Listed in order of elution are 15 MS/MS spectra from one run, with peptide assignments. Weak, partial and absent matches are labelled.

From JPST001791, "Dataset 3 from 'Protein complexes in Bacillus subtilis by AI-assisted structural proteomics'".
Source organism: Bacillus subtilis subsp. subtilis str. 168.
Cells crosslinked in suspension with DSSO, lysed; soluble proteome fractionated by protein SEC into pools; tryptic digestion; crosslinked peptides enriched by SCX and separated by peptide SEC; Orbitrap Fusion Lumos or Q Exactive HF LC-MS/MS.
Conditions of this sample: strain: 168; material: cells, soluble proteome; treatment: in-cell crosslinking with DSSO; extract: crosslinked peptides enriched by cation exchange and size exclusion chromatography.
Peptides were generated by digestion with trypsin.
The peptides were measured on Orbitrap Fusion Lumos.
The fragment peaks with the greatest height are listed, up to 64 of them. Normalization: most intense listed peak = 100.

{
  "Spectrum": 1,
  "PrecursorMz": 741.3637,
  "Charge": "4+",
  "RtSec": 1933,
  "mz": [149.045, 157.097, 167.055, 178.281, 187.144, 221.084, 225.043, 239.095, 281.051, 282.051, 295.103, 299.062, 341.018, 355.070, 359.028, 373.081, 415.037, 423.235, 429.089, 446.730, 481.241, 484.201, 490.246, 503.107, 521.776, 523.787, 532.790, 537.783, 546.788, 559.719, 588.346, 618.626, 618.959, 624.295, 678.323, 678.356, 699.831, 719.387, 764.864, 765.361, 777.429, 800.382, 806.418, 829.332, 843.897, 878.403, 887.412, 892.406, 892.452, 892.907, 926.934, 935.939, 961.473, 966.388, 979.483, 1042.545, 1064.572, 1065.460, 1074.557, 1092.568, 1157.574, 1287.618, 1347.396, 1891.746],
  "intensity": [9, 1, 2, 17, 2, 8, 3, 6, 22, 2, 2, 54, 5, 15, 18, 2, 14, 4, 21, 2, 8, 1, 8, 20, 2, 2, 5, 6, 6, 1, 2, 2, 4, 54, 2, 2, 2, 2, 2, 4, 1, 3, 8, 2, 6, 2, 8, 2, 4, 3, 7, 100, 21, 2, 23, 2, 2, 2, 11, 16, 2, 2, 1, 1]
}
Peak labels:
- a2, 187.144
- b4, 423.235
- b9 2+, 446.730
- b10-H2O 2+, 481.241
- b10 2+, 490.246
- y10 2+, 521.776
- b11-H2O 2+, 537.783
- b11 2+, 546.788
- y6, 588.346
- y18 3+, 624.295
- b7, 678.356
- y7, 719.387
- y14 2+, 764.864
- y14 2+ 13C, 765.361
- b8, 777.429
- y15 2+, 800.382
- y8, 806.418
- y16 2+, 843.897
- y17-H2O 2+, 878.403
- y17 2+, 887.412
- b9, 892.452
- y18-H2O 2+, 926.934
- y18 2+, 935.939
- b10-H2O, 961.473
- b10, 979.483
- y10, 1042.545
- a11, 1064.572
- b11-H2O, 1074.557
- b11, 1092.568
- y11, 1157.574
Putative peptide: TLAHPASVDSIPSSANQEDHVSMGTIAAR, 99%
Modified residues: none; Formula: C123H200N38O45S; Matched intensity: 55%; Organism: Bacillus subtilis

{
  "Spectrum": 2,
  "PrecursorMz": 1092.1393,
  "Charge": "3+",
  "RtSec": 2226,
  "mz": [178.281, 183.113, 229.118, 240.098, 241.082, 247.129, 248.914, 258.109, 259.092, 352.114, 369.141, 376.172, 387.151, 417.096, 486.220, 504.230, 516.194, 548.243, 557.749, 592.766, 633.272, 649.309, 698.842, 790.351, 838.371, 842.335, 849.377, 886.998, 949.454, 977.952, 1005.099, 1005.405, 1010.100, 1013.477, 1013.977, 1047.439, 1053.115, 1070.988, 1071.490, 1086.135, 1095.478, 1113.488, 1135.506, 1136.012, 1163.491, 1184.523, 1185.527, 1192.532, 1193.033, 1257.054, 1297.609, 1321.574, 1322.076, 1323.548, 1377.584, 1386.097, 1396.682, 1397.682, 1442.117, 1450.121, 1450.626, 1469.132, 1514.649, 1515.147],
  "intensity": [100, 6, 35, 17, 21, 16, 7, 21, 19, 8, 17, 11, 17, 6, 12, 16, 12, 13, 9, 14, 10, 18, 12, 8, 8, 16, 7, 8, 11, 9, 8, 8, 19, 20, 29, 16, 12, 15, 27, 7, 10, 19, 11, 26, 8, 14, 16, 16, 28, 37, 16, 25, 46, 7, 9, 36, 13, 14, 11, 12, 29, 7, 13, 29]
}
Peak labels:
- y2-H2O, 229.118
- internal EQ-H2O, 240.098
- internal EE-H2O, 241.082
- y2, 247.129
- internal EQ, 258.109
- internal EE, 259.092
- internal EEQ-H2O, 369.141
- y3, 376.172
- internal EEQ, 387.151
- y4-H2O, 486.220
- y4, 504.230
- internal EEEQ, 516.194
- b10-H2O 2+, 548.243
- b11 2+, 592.766
- y5, 633.272
- b12 2+, 649.309
- b13 2+, 698.842
- b7, 842.335
- b8-CH4SO, 849.377
- y8, 1005.405
- b18 2+, 1013.477
- b18 2+ 13C, 1013.977
- b19 2+, 1070.988
- b19 2+ 13C, 1071.490
- precursor-H2O 3+, 1086.135
- b10-H2O, 1095.478
- b10, 1113.488
- b20 2+, 1135.506
- b20 2+ 13C, 1136.012
- b11, 1184.523
- b11 13C, 1185.527
- b21 2+, 1192.532
- b21 2+ 13C, 1193.033
- b22 2+, 1257.054
- b12, 1297.609
- b23 2+, 1321.574
- b23 2+ 13C, 1322.076
- b24-NH3 2+, 1377.584
- b24 2+, 1386.097
- b13, 1396.682
- b13 13C, 1397.682
- b25 2+, 1450.121
- b25 2+ 13C, 1450.626
- b26 2+, 1514.649
- b26 2+ 13C, 1515.147
Putative peptide: M(+15.99)AEEEHVATVALVEKNEEDENEEEQEEV, 99%
Modified residues: oxidation on M1; Formula: C133H208N34O60S; Matched intensity: 76%; Organism: Bacillus subtilis

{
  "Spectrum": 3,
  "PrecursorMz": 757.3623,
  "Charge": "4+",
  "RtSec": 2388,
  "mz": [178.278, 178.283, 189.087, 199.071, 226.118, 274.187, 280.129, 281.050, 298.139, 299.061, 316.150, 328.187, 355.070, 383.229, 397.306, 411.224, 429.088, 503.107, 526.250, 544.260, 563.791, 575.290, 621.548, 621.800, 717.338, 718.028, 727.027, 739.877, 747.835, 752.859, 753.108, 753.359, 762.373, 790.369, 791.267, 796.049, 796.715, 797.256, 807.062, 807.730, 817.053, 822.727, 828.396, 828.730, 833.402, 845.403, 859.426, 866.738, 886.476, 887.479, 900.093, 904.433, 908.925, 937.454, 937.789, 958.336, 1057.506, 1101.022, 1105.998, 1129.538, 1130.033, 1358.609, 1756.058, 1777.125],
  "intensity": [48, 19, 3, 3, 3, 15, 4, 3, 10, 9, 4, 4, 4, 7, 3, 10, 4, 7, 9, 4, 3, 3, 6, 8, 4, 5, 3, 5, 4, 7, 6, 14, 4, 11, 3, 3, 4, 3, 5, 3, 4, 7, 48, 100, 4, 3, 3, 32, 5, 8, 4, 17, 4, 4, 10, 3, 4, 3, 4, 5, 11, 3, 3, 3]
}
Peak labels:
- a2, 189.087
- b2-H2O, 199.071
- y2, 274.187
- b3-H2O, 298.139
- b3, 316.150
- internal VLD, 328.187
- b4-H2O, 411.224
- b5-H2O, 526.250
- b5, 544.260
- y12 2+, 747.835
- precursor-H2O 4+, 752.859
- precursor-NH3 4+, 753.108
- y20 3+, 753.359
- y21 3+, 796.049
- y22 3+, 828.396
- y22 3+ 13C, 828.730
- y7, 859.426
- y23 3+, 866.738
- y24 3+, 904.433
- y25 3+, 937.454
- y25 3+ 13C, 937.789
- y18 2+, 1057.506
- y19 2+, 1101.022
- y20 2+, 1129.538
- y20 2+ 13C, 1130.033
Putative peptide: ESVLDPQGSAVQHALHSM(+15.99)TYNEVQDVR, 90%
Modified residues: oxidation on M18; Formula: C127H200N38O46S; Matched intensity: 58%; Organism: Bacillus subtilis

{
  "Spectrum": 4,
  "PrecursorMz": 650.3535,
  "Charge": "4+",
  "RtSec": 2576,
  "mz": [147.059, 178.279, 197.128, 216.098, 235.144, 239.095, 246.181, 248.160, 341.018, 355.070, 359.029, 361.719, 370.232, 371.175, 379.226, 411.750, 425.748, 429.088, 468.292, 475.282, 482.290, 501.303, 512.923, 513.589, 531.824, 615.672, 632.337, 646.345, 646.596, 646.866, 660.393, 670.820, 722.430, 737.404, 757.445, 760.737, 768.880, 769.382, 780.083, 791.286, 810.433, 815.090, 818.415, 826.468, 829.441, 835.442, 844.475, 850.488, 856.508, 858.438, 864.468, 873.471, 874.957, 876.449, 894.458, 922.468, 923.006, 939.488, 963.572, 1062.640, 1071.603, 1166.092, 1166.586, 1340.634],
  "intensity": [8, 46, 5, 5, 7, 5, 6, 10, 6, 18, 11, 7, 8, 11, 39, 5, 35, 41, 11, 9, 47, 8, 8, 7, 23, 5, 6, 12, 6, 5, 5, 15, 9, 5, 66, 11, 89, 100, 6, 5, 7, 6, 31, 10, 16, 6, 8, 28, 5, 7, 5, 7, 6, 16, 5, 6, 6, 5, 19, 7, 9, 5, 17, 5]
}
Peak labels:
- b7 2+, 361.719
- internal PVC[+71.0371], 371.175
- b8 2+, 425.748
- b9 2+, 482.290
- y13 3+, 512.923
- b10 2+, 531.824
- y11 2+, 670.820
- b7, 722.430
- y13 2+, 768.880
- y13 2+ 13C, 769.382
- y14 2+, 818.415
- b8, 850.488
- y15 2+, 874.957
- y8, 922.468
- b9, 963.572
- b10, 1062.640
- y10, 1166.586
- y11, 1340.634
Putative peptide: IGIRPGQQIVPVC[+71.0371]PFTTMANEKK, 90%
Organism: Bacillus subtilis

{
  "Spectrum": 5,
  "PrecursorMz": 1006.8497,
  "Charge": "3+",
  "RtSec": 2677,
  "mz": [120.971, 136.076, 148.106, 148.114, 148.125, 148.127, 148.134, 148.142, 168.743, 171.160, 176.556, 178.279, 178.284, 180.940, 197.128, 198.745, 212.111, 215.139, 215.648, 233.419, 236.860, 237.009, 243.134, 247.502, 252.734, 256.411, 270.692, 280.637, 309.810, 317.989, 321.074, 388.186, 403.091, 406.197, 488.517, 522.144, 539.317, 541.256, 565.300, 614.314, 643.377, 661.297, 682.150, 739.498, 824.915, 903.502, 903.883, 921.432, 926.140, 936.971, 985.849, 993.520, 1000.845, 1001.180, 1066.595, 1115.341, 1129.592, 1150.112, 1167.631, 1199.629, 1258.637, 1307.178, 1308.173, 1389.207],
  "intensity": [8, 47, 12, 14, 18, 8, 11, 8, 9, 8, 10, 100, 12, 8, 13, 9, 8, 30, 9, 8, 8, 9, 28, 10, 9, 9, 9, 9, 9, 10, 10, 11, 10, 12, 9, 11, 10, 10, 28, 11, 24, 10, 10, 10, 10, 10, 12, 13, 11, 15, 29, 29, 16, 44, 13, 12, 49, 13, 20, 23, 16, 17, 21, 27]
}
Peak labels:
- imm. Y, 136.076
- a2, 215.139
- b2, 243.134
- b3-H2O, 388.186
- b3, 406.197
- y10 2+, 565.300
- y6, 643.377
- y8, 903.502
- b8, 921.432
- y24 3+, 926.140
- b16-NH3 2+, 936.971
- precursor-H2O 3+, 1000.845
- precursor-NH3 3+, 1001.180
- y10, 1129.592
- y21-CH4SO 2+, 1167.631
- y21 2+, 1199.629
- y11, 1258.637
- y23 2+, 1307.178
Putative peptide: ELYSQTQAILNKEEIEPEIM(+15.99)PVKGDK, 90%
Modified residues: oxidation on M20; Formula: C132H216N32O46S; Matched intensity: 40%; Organism: Bacillus subtilis

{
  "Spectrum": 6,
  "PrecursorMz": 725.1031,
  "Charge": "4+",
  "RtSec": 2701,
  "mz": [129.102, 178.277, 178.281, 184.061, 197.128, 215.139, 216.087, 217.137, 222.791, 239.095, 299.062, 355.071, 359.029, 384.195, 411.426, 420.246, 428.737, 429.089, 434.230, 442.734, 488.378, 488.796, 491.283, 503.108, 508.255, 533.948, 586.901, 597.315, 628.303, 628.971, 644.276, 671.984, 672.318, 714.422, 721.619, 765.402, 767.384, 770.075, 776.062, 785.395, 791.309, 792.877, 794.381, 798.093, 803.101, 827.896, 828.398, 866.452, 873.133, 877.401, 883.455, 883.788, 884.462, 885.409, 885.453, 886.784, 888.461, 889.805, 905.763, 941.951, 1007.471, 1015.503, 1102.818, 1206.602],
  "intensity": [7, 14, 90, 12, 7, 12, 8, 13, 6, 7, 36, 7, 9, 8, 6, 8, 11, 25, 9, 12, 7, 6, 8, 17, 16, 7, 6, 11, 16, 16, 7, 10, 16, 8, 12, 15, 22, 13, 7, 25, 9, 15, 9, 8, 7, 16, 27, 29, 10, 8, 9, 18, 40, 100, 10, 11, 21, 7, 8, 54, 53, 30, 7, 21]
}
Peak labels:
- y1-H2O, 129.102
- b8-H2O 2+, 384.195
- y4, 420.246
- b9 2+, 442.734
- y5, 491.283
- b10 2+, 508.255
- b6, 597.315
- y17 3+, 628.303
- y18 3+, 671.984
- y18 3+ 13C, 672.318
- b8-H2O, 767.384
- b8, 785.395
- y15 2+, 827.896
- y15 2+ 13C, 828.398
- b9-H2O, 866.452
- b9, 884.462
- y16 2+, 885.409
- y17 2+, 941.951
- y18 2+, 1007.471
- b10, 1015.503
- y11, 1206.602
Putative peptide: AIHAGFTSVMIDASH(+15.99)HPFEENVATTAK, 45%; else AIHAGFTSVMIDASHH(+15.99)PFEENVATTAK, 45%
Organism: Bacillus subtilis

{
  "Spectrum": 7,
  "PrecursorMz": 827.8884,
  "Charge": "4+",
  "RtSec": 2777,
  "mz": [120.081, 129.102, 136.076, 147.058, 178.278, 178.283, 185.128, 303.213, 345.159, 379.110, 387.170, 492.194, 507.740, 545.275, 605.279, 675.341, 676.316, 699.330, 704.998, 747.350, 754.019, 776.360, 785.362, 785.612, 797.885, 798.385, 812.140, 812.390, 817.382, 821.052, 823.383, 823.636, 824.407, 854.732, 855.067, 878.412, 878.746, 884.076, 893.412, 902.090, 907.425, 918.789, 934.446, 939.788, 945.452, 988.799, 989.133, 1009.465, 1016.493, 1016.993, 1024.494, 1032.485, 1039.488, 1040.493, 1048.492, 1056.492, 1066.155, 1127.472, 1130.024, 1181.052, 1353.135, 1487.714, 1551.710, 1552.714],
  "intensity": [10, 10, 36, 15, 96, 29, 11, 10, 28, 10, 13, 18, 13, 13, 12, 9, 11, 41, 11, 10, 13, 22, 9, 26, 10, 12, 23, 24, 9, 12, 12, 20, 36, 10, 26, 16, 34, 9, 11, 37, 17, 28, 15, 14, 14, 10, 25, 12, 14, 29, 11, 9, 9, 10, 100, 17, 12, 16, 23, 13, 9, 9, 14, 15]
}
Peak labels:
- imm. F, 120.081
- y1-H2O, 129.102
- imm. Y, 136.076
- internal IA, 185.128
- y2, 303.213
- b3, 345.159
- internal GC[+71.0371]M[+15.9949], 379.110
- b4, 492.194
- internal PMTSK, 545.275
- b5, 605.279
- y5, 675.341
- b6, 676.316
- y18 3+, 699.330
- b7, 747.350
- y13 2+, 776.360
- y27 4+, 785.362
- y27 4+ 13C, 785.612
- y21 3+, 821.052
- precursor-H2O 4+, 823.383
- precursor-NH3 4+, 823.636
- y22 3+, 854.732
- y22 3+ 13C, 855.067
- y23 3+, 878.412
- y23 3+ 13C, 878.746
- y7, 893.412
- y24 3+, 902.090
- y16 2+, 934.446
- y25 3+, 939.788
- y26 3+, 988.799
- y26 3+ 13C, 989.133
- y18-CH4SO 2+, 1016.493
- y18-CH4SO 2+ 13C, 1016.993
- b10-H2O, 1032.485
- y18-H2O 2+, 1039.488
- y18 2+, 1048.492
- y19 2+, 1130.024
- y13-CH4SO, 1487.714
- y13, 1551.710
- y13 13C, 1552.714
Putative peptide: IGC[+71.0371]M[+15.9949]IAATTTYPMTSKPEDVFAAM[+15.9949]ENERK, 90%
Organism: Bacillus subtilis

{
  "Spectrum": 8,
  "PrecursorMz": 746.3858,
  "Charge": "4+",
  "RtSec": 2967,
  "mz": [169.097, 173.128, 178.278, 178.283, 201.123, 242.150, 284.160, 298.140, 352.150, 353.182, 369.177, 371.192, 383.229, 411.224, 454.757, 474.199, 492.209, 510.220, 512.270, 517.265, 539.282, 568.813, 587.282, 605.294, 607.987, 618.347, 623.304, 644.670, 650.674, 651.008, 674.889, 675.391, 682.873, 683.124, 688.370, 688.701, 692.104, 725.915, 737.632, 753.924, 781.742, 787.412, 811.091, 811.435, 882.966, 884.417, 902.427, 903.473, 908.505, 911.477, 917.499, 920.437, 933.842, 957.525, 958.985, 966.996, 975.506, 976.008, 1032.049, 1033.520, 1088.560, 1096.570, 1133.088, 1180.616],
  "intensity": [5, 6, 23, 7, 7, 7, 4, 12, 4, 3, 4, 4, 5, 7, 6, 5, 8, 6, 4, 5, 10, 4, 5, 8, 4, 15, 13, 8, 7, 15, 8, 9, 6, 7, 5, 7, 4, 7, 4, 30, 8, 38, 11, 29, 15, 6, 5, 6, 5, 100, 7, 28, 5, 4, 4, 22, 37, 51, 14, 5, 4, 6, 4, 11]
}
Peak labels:
- y7 2+, 454.757
- y8 2+, 512.270
- y9 2+, 568.813
- y10 2+, 618.347
- y11 2+, 674.889
- y11 2+ 13C, 675.391
- y13 2+, 753.924
- y14 2+, 811.435
- y7, 908.505
Putative peptide: ITTSYAPAEIQGEDGTIVIDTIHRPER, 90%
Modified residues: none; Formula: C129H208N36O45; Matched intensity: 15%; Organism: Bacillus subtilis

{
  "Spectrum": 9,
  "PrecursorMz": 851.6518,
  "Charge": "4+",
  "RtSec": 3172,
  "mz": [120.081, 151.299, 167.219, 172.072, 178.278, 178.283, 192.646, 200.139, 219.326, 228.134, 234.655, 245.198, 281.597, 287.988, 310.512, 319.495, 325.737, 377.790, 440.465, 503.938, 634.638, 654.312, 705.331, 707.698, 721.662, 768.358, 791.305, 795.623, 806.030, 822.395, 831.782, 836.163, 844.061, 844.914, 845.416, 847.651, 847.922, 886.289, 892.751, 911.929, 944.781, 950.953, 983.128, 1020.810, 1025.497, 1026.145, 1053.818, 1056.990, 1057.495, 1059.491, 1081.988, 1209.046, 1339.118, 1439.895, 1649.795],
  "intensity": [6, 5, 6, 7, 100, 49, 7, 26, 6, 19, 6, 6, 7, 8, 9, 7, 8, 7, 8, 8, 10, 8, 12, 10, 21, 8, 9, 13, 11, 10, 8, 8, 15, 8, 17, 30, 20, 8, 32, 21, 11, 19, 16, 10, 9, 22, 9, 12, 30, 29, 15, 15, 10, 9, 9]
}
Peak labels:
- imm. F, 120.081
- a2, 200.139
- b2, 228.134
- y21 3+, 806.030
- y14 2+, 844.914
- y23 3+, 892.751
- y25 3+, 944.781
- y16 2+, 950.953
- y18 2+, 1056.990
- y18 2+ 13C, 1057.495
- y28 3+, 1059.491
Putative peptide: NLTENGVFIDSTPDPDHFDSVRPDLAQM(+15.99)TR, 60%

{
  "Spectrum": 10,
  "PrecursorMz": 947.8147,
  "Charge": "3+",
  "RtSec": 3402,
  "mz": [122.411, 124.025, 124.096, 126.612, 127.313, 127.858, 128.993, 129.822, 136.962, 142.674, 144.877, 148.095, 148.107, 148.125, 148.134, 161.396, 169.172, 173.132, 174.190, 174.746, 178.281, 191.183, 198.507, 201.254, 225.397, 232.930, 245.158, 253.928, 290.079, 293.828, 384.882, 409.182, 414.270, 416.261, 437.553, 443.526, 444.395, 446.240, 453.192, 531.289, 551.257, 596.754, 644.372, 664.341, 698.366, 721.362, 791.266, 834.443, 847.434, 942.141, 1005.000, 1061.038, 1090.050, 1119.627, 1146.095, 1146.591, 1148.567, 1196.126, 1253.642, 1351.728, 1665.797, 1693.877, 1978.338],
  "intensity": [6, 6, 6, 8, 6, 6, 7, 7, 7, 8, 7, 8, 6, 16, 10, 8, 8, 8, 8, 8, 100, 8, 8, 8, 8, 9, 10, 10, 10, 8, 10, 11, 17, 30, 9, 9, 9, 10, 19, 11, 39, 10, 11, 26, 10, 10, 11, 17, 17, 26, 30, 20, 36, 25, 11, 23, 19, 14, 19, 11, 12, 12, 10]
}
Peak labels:
- internal GHDV, 409.182
- y4, 416.261
- b10 2+, 446.240
- y5, 531.289
- b6, 551.257
- y6, 644.372
- b7, 664.341
- b8, 721.362
- b9, 834.443
- y15 2+, 847.434
- precursor-NH3 3+, 942.141
- y20 2+, 1061.038
- y10, 1119.627
- y22 2+, 1146.095
- y22 2+ 13C, 1146.591
- b13, 1148.567
- y15, 1693.877
Putative peptide: AAGHDVIGLGAGEPDFNTPQHIIDAAVR, 90%
Modified residues: none; Formula: C124H193N37O40; Matched intensity: 36%; Organism: Bacillus subtilis

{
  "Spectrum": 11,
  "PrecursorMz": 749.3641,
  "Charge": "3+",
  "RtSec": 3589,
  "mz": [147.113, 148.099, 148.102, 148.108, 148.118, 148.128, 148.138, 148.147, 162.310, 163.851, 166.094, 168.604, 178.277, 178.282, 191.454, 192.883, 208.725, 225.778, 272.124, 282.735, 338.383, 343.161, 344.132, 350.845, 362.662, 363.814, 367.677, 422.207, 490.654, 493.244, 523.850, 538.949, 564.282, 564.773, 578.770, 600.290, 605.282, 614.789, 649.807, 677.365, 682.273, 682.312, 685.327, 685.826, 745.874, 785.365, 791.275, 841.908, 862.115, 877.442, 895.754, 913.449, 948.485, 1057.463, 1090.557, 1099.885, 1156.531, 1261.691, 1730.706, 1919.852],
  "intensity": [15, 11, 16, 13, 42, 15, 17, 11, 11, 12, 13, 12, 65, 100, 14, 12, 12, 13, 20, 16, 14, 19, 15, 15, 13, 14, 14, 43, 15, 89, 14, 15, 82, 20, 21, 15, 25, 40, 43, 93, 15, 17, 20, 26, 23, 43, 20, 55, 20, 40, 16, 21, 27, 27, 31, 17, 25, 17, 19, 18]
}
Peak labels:
- y1, 147.113
- internal AAE, 272.124
- internal AAAE, 343.161
- y3, 422.207
- y4, 493.244
- y5, 564.282
- b10 2+, 578.770
- b11-H2O 2+, 605.282
- b12 2+, 649.807
- y6, 677.365
- b6, 682.312
- b13 2+, 685.327
- b13 2+ 13C, 685.826
- b15 2+, 785.365
- b16 2+, 841.908
- y8, 877.442
- y9, 948.485
- b9, 1057.463
- y11, 1090.557
- b10, 1156.531
Putative peptide: STEINHDM[+15.9949]LVAAAEAIAAC[+71.0371]TK, 90%
Organism: Bacillus subtilis

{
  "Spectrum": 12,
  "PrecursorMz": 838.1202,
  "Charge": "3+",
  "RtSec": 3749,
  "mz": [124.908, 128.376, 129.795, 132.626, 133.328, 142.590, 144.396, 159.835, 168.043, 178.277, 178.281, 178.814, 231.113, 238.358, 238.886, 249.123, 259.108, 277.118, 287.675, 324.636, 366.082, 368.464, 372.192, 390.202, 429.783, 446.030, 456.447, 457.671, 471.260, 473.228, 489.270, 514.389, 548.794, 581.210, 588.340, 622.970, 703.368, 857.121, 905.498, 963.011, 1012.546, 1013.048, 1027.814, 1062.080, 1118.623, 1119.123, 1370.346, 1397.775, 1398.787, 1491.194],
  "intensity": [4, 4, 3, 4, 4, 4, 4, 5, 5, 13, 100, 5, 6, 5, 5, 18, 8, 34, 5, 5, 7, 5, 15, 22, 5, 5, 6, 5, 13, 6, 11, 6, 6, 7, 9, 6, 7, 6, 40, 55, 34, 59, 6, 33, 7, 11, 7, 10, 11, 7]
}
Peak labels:
- a2, 249.123
- b2-H2O, 259.108
- b2, 277.118
- b3-H2O, 372.192
- b3, 390.202
- b4-H2O, 471.260
- b4, 489.270
- b5, 588.340
- b6, 703.368
- y18 2+, 905.498
- y19 2+, 963.011
- y20 2+, 1012.546
- y20 2+ 13C, 1013.048
- y21 2+, 1062.080
- y22 2+, 1118.623
- y22 2+ 13C, 1119.123
- y14, 1397.775
- y14 13C, 1398.787
Putative peptide: EFIVVDPMLATGGSAVEAIHSLKK, 90%
Modified residues: none; Formula: C113H186N28O34S; Matched intensity: 59%; Organism: Bacillus subtilis

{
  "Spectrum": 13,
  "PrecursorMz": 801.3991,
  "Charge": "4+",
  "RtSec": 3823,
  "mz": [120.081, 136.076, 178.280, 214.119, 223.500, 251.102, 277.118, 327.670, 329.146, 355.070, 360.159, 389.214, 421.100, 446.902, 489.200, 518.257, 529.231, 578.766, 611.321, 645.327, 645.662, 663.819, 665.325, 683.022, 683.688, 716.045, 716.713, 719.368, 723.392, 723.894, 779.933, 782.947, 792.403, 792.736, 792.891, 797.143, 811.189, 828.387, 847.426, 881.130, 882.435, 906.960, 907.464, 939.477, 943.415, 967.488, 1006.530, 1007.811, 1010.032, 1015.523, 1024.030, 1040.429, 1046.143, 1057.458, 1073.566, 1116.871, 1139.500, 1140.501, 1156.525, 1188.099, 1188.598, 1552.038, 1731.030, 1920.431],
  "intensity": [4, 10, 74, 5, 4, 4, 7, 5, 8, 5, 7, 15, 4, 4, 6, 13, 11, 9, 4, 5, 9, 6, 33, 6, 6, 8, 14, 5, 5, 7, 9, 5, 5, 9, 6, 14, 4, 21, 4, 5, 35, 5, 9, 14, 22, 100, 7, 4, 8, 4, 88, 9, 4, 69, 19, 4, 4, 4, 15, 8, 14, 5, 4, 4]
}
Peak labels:
- imm. F, 120.081
- imm. Y, 136.076
- internal VN, 214.119
- internal FE, 277.118
- internal VND, 329.146
- b3, 360.159
- y4, 389.214
- b4, 489.200
- y5, 518.257
- y9 2+, 529.231
- y10 2+, 578.766
- b18 3+, 645.327
- b18 3+ 13C, 645.662
- y12 2+, 663.819
- y6, 665.325
- b19 3+, 683.022
- b20 3+, 716.045
- b22 3+, 792.403
- b22 3+ 13C, 792.736
- precursor-NH3 4+, 797.143
- y7, 828.387
- b16 2+, 882.435
- y8, 943.415
- b18 2+, 967.488
- b19-NH3 2+, 1015.523
- b19 2+, 1024.030
- y9-NH3, 1040.429
- y9, 1057.458
- b20 2+, 1073.566
- y10-NH3, 1139.500
- y10-NH3 13C, 1140.501
- y10, 1156.525
- b22 2+, 1188.099
- b22 2+ 13C, 1188.598
Putative peptide: LMDEPEDKLPRPVGADLGLVNDYFEGGQK, 90%
Modified residues: none; Formula: C141H220N36O47S; Matched intensity: 72%; Organism: Bacillus subtilis

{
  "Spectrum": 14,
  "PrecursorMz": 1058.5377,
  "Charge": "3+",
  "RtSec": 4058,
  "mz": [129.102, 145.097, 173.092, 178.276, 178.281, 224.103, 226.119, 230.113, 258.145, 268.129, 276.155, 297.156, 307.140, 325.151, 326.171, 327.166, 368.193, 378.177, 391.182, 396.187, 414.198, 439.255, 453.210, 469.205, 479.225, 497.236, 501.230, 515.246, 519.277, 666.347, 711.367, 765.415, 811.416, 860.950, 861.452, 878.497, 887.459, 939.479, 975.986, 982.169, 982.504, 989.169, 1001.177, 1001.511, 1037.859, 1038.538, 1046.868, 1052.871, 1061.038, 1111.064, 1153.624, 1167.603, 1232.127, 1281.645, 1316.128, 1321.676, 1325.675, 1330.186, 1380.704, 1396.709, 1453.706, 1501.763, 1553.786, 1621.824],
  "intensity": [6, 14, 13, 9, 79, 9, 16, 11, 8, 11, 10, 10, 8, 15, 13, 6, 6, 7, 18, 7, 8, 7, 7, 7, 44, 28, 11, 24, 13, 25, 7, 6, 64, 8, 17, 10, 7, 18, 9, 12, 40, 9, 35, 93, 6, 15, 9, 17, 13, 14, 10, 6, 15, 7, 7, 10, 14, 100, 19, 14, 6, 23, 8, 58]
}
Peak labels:
- y1-H2O, 129.102
- a2, 145.097
- b2, 173.092
- internal PQ, 226.119
- b3, 230.113
- y2-H2O, 258.145
- y2, 276.155
- internal PQA, 297.156
- internal PVE, 326.171
- b4, 327.166
- y3, 391.182
- b5-H2O, 396.187
- b5, 414.198
- internal PVEI, 439.255
- internal PQAGD, 469.205
- b6-H2O, 497.236
- b6, 515.246
- y4, 519.277
- y5, 666.347
- b8, 711.367
- y6, 765.415
- y14 2+, 811.416
- y15 2+, 860.950
- y7, 878.497
- y27 3+, 982.169
- y27 3+ 13C, 982.504
- y28 3+, 1001.177
- y28 3+ 13C, 1001.511
- precursor-NH3 3+, 1052.871
- y20 2+, 1111.064
- y9, 1153.624
- y21 2+, 1167.603
- y22 2+, 1232.127
- y11, 1325.675
- y24 2+, 1330.186
- y25 2+, 1380.704
- y12, 1396.709
- b15, 1453.706
- y14, 1621.824
Putative peptide: TAGPSTPVEITGLNDVPQAGDQFLVFKDEK, 99%
Modified residues: none; Formula: C141H221N35O48; Matched intensity: 69%; Organism: Bacillus subtilis

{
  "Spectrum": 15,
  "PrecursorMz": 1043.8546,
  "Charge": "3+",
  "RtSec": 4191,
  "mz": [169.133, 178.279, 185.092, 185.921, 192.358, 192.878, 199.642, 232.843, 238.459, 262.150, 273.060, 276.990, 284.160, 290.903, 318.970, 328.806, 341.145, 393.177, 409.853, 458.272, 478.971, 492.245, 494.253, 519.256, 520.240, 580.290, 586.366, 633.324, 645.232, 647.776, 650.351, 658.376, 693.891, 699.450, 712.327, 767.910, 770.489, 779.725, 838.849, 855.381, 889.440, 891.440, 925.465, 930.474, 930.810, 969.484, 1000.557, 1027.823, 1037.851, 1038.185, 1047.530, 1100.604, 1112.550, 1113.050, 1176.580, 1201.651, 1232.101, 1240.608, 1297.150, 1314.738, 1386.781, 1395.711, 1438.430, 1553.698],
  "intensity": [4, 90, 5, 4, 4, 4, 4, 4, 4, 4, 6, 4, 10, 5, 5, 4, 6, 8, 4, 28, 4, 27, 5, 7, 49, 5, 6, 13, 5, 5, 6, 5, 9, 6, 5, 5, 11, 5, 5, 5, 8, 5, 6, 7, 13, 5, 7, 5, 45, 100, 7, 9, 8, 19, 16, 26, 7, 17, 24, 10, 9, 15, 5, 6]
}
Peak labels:
- y2, 262.150
- internal PVS, 284.160
- b3, 341.145
- internal YSAA, 393.177
- y4, 458.272
- b5-H2O, 519.256
- b5-NH3, 520.240
- y5, 586.366
- b6-NH3, 633.324
- b6, 650.351
- y6, 699.450
- y7, 770.489
- b8-NH3, 889.440
- y25 3+, 930.474
- y25 3+ 13C, 930.810
- precursor-H2O 3+, 1037.851
- precursor-NH3 3+, 1038.185
- y10, 1100.604
- y20 2+, 1112.550
- y20 2+ 13C, 1113.050
- y21 2+, 1176.580
- y11, 1201.651
- y22-NH3 2+, 1232.101
- y22 2+, 1240.608
- y23 2+, 1297.150
- y12, 1314.738
Putative peptide: QPDPVLQQMEQEYSAAITTNDALKPVSR, 90%
Modified residues: none; Formula: C134H217N37O47S; Matched intensity: 60%; Organism: Bacillus subtilis